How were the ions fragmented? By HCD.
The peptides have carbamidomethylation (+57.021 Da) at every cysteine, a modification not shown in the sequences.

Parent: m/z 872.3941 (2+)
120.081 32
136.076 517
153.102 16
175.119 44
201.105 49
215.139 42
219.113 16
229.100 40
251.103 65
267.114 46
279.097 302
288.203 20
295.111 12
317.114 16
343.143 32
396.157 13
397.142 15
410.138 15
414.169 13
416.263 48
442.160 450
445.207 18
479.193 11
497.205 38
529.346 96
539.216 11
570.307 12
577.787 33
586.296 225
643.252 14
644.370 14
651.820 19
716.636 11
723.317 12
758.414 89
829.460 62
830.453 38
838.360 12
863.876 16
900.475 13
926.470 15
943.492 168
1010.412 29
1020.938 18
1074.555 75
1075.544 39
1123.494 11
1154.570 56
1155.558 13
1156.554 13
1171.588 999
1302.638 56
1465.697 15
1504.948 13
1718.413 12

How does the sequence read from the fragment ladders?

Neutral precursor mass: 1742.774 Da, from m/z 872.3941 at charge 2+.

y ladder, read from the C-terminal end, beginning with water plus a proton (19.018):
y1 175.119: +156.101 = R
y2 288.203: +113.084 = L/I
y3 416.263: +128.060 = Q
y4 529.346: +113.083 = L/I
y5 644.370: +115.024 = D
y6 758.414: +114.044 = N
y7 829.460: +71.046 = A
y8 943.492: +114.032 = N
y10 1171.588: +228.096 = a gap that may be D + L/I, or E + V, or M + P, or N + N (this step gives no order)
y11 1302.638: +131.050 = M
y12 1465.697: +163.059 = Y
Step from the last y ion to MH+: 278.08 = a gap that may be D + Y, or M + M(+15.99) (this step gives no order)

The b-ion series, read from the N-terminus, with a start of 1.007 (one proton):
b2 279.097: +278.090 = a gap that may be D + Y, or F + M, or M + M(+15.99) (this step gives no order)
b3 442.160: +163.063 = Y

Reading, N- to C-terminus: (278.090 Da)YM(228.096 Da)NANDLQLR (unresolved stretches are given as masses). L = Leu or Ile.

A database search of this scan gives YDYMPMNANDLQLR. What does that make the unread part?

Gap 278.090 -> YD (278.090)
Gap 228.096 -> PM (228.093)
The whole peptide comes to 1742.776 Da, against 1742.774 measured.

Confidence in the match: secure, 99%
Assignments:
- 1171.588: y10
- 136.076: Imm-Y
- 442.160: b3
- 279.097: b2
- 586.296: y10++
- 943.492: y8
- 529.346: y4
- 758.414: y6
- 251.103: a2
- 829.460: y7
- 1302.638: y11
- 1154.570: y10-NH3
- 201.105: int(MP-CO)
- 416.263: y3
- 267.114: int(YM-CO)
- 175.119: y1
- 229.100: int(MP)
- 577.787: y10-NH3++
- 343.143: int(PMN)
- 288.203: y2
- 651.820: y11++
- 863.876: precursor-NH3++
- 1465.697: y12
- 926.470: y8-NH3
- 410.138: int(DYM)
- 643.252: int(PMNAND)
- 644.370: y5
- 414.169: a3
- 295.111: int(YM)